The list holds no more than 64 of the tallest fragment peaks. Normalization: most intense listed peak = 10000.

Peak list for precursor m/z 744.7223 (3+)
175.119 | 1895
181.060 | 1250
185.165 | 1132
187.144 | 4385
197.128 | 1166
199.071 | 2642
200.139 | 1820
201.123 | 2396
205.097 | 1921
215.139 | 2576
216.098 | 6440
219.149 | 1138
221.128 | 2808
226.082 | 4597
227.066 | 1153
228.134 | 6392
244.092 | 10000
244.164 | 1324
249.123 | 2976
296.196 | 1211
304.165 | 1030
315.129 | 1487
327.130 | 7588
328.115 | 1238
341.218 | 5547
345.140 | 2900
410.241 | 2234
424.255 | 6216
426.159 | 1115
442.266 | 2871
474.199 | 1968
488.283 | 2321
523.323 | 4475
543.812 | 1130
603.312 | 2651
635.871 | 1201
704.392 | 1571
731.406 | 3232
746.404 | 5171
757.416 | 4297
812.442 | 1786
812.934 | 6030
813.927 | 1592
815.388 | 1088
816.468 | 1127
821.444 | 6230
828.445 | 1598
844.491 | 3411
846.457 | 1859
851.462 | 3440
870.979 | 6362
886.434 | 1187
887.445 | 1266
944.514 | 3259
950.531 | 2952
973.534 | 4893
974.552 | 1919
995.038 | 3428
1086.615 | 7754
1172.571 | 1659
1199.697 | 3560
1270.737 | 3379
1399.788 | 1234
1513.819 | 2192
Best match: NETFVQNEAILELKDELAR
Match probability: 99%
Also possible: n/a
Molecular formula: C97H158N26O34
Calculated mass: 2231.1434 Da
Precursor error: +0.8 ppm
Bonds covered: 15 of 18
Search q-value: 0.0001
Protein: Ankyrin repeat protein 1 (GL50803_008174, A8BQQ3)
Location: 410-428
Measured neutral mass: 2231.145 Da
Peak assignments:
y1: 175.119
y4: 488.283
y5: 603.312
y6: 731.406
y7: 844.491
y8: 973.534
y9: 1086.615
y9++: 543.812
y10: 1199.697
y11: 1270.737
y11++: 635.871
y12: 1399.788
y13: 1513.819
y13++: 757.416
y14++: 821.444
y15++: 870.979
y16++: 944.514
y17++: 995.038
b2: 244.092
b3: 345.140
y14-H2O++: 812.442
y14-NH3++: 812.934
b2-H2O: 226.082
b2-NH3: 227.066
b3-H2O: 327.130
b3-NH3: 328.115
b4-H2O: 474.199
a2: 216.098
internal-VQ-CO: 200.139
internal-TF-CO: 221.128
internal-VQ: 228.134
internal-TF: 249.123
internal-NEA: 315.129

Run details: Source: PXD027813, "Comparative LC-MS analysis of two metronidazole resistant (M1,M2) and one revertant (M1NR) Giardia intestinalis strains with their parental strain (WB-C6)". Species of origin: Giardia lamblia ATCC 50803. Proteomic comparison of two UV-mutagenesis-derived, in vitro selected metronidazole-resistant Giardia intestinalis lines (M1, M2) and a spontaneous sensitive revertant (M1NR) with their parental line WB-C6, to find changes underlying metronidazole resistance. Four replicates per line were grown without metronidazole; M1 was also grown with 20 µM metronidazole. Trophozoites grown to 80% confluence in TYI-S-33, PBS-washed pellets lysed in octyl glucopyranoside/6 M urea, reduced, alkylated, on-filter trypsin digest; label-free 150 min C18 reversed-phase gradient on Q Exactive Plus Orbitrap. Digestion of the proteins employed trypsin. Mass spectrometer Q Exactive Plus, fragmentation HCD.